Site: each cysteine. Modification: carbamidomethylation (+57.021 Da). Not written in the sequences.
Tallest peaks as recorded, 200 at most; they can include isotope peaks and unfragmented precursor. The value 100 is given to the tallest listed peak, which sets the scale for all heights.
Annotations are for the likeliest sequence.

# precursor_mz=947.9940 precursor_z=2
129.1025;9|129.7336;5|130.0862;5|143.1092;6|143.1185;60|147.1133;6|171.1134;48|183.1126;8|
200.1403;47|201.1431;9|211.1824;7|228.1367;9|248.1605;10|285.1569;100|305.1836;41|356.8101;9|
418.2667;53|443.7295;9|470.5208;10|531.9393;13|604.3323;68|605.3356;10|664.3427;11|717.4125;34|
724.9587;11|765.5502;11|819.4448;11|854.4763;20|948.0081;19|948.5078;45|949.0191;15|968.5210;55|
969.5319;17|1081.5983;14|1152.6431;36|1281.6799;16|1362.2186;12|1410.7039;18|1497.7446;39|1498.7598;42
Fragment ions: [(147.11, "y1"), (248.16, "y2"), (305.18, "y3"), (418.27, "y4"), (604.33, "y6"), (717.41, "y7"), (854.48, "y8"), (968.52, "y9"), (1081.60, "y10"), (1152.64, "y11"), (1281.68, "y12"), (1497.74, "y14"), (171.11, "b2"), (285.16, "b3"), (129.10, "y1-H2O"), (130.09, "y1-NH3"), (143.12, "a2"), (200.14, "internal-IN-CO"), (228.14, "internal-IN"), (201.14, "internal-IN-CO isotope"), (605.34, "y6 isotope"), (969.53, "y9 isotope"), (1498.76, "y14 isotope")]
Peptide: GINISEEALNHLGEIGTK (0.90)
Molecular formula: C81H135N23O29
Theoretical neutral mass: 1893.9796 Da
Matched intensity: 77%
Bonds covered: 14 of 17
Protein match: RuvB-like 1 (RUVBL1, Q9Y265)
Position in protein: 383-400
Species: Homo sapiens
Observed mass: 1893.973 Da
Order taken from the database: G1-I2, S5-E6, G13-E14

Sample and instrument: In terms of species, the sample is from Homo sapiens. Fragmented by HCD.